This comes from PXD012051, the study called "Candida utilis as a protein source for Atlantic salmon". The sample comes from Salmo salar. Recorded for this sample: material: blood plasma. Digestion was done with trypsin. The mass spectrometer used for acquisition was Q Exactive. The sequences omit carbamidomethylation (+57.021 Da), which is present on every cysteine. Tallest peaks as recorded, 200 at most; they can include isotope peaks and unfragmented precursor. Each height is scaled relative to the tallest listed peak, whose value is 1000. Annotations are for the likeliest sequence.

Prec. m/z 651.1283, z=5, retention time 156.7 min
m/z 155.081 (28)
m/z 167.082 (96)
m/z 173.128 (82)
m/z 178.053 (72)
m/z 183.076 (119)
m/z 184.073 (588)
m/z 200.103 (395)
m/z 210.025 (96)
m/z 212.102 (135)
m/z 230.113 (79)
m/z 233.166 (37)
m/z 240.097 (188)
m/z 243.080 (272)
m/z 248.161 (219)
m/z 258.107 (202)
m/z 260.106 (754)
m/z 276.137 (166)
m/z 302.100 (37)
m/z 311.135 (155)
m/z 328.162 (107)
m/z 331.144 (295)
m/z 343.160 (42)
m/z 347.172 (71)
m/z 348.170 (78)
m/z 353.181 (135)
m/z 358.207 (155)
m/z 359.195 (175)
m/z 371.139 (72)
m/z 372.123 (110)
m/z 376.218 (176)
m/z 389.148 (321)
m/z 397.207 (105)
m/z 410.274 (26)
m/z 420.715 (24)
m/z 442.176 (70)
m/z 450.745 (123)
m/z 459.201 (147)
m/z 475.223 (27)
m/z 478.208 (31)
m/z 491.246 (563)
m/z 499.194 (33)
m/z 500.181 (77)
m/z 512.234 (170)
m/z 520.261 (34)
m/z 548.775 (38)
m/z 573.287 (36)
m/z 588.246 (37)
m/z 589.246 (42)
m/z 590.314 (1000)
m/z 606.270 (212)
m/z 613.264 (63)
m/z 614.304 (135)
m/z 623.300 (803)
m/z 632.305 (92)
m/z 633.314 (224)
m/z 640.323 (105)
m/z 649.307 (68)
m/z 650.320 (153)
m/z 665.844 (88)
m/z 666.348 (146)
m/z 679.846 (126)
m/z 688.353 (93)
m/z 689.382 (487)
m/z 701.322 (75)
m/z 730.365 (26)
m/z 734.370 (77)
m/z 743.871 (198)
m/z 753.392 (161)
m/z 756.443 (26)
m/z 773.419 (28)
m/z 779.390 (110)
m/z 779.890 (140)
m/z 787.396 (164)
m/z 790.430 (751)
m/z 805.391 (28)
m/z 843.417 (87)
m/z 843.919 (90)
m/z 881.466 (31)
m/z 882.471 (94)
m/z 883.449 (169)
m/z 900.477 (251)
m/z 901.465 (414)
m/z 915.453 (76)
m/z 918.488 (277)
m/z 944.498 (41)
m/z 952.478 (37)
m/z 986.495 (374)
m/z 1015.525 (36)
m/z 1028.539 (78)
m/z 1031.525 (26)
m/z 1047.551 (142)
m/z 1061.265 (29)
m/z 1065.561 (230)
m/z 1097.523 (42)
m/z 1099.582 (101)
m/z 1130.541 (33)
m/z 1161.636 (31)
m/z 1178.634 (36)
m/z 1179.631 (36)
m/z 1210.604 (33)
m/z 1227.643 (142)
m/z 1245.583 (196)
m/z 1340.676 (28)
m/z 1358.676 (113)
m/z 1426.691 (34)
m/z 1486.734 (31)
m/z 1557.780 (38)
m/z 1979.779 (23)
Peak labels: y2 at 248.161, y3 at 376.218, y4 at 491.246, y5 at 590.314, y6 at 689.382, y7 at 790.430, y8 at 918.488, y9 at 1065.561, y10 at 1178.634, y15²⁺ at 883.449, b2 at 260.106, b3 at 331.144, b4 at 459.201, b5 at 606.270, b6 at 734.370, b8 at 944.498, b11 at 1245.583, b11²⁺ at 623.300, b12 at 1358.676, b12²⁺ at 679.846, b13 at 1486.734, b13²⁺ at 743.871, b14 at 1557.780, b14²⁺ at 779.390, b15²⁺ at 843.417, y3-H2O at 358.207, y3-NH3 at 359.195, y5-NH3 at 573.287, y8-H2O at 900.477, y8-NH3 at 901.465, y8-H2O²⁺ at 450.745, y9-H2O at 1047.551, b2-NH3 at 243.080, b4-NH3 at 442.176, b5-NH3 at 589.246, b12-H2O at 1340.676, internal QA at 200.103, internal QT-H2O at 212.102, internal QT at 230.113, internal EQ-H2O at 240.097, internal EQ at 258.107, internal ADD at 302.100, internal QAQ at 328.162, internal VDQ at 343.160, internal AQF at 347.172, internal QME-H2O at 371.139, internal QME at 389.148, internal PLAD at 397.207, internal KPLA at 410.274, internal PLADD at 512.234, b14²⁺+i at 779.890, b15²⁺+i at 843.919, y10+i at 1179.631
Best match: MQAQFKPLADDLQAQMEQLFQTVVDQTK
ID confidence: 99%
Modified residues: none | Explained intensity: 69% | Species: Salmo salar | Order not shown by the fragments: M1-Q2, P7-L8, A9-D11, M16-Q18, T27-K28